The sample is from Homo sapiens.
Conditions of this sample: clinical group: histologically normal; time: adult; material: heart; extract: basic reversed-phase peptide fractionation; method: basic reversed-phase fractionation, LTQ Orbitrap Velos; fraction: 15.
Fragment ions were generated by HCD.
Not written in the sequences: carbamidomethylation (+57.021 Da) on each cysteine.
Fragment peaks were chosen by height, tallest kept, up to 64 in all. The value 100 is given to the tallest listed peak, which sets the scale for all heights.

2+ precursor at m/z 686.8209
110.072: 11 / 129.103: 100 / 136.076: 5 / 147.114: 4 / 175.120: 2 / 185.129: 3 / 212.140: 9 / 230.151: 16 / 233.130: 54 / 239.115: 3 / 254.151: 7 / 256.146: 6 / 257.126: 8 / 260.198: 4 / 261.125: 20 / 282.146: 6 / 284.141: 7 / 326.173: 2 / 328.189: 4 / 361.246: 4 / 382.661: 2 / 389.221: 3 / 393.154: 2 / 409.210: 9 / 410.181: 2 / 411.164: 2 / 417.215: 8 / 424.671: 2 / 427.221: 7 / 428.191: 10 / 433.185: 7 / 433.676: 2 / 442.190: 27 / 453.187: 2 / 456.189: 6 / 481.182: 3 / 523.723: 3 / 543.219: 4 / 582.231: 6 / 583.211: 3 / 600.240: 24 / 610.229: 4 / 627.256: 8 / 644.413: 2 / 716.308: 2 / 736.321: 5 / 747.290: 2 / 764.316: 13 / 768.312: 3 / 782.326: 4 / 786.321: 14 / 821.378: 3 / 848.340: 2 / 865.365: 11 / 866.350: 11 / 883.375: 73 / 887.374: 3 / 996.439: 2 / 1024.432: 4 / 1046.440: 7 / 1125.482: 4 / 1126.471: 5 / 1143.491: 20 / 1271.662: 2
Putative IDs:
- TKPYPWGDGNHT (99%)
Modifications: none
Chemical formula: C62H85N17O19
Calculated monoisotopic mass: 1371.6208 Da
Intensity explained: 64%
Bond coverage: 8 of 11
Source protein: Cytochrome c oxidase subunit 6A2, mitochondrial (COX6A2, Q02221)
Location: 69-80
Protein's organism: Homo sapiens
Precursor neutral mass: 1371.627 Da
Order not shown by the fragments: T1-K2, G9-N10, H11-T12
Assignments: immonium H at 110.07 | immonium Y at 136.08 | b2-H2O at 212.14 | b2 at 230.15 | int(PY-CO) at 233.13 | y2-H2O at 239.12 | int(PW-CO) at 256.15 | y2 at 257.13 | int(PY) at 261.13 | int(PW) at 284.14 | int(KPY) at 389.22 | y4-H2O at 410.18 | y4-NH3 at 411.16 | y4 at 428.19 | y8-H2O(2+) at 433.19 | y8-NH3(2+) at 433.68 | y8(2+) at 442.19 | int(PWGD) at 456.19 | y9(2+) at 523.72 | y5 at 543.22 | y6-H2O at 582.23 | y6-NH3 at 583.21 | y6 at 600.24 | int(PWGDGN) at 627.26 | int(PYPWGD) at 716.31 | y7-H2O at 768.31 | y7 at 786.32 | y8-H2O at 865.37 | y8-NH3 at 866.35 | y8 at 883.38 | y9 at 1046.44 | y10-H2O at 1125.48 | y10-NH3 at 1126.47 | y10 at 1143.49